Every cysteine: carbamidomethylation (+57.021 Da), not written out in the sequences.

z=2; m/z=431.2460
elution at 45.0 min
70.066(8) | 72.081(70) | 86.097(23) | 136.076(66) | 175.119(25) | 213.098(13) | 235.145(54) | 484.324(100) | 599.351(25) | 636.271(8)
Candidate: VYDPIVR (prob. 0.99)
Elemental formula: C40H64N10O11 | Calculated monoisotopic mass: 860.4756 Da | Error: +2.1 ppm | Matched intensity: 95% | Backbone bonds with an ion: 3 of 6 | Residues the ladder does not order: V1-Y2, P4-V6
Marked peaks: 70.066 [P immonium]; 72.081 [V immonium]; 86.097 [L/I immonium]; 136.076 [Y immonium]; 175.119 [y1+]; 235.145 [a2+]; 484.324 [y4+]; 599.351 [y5+]

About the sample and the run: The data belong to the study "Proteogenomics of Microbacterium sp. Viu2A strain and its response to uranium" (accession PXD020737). The material is from Microbacterium sp. Sample conditions: strain: Viu2A. Enzymatic digestion was performed using trypsin. Instrument | Q Exactive HF.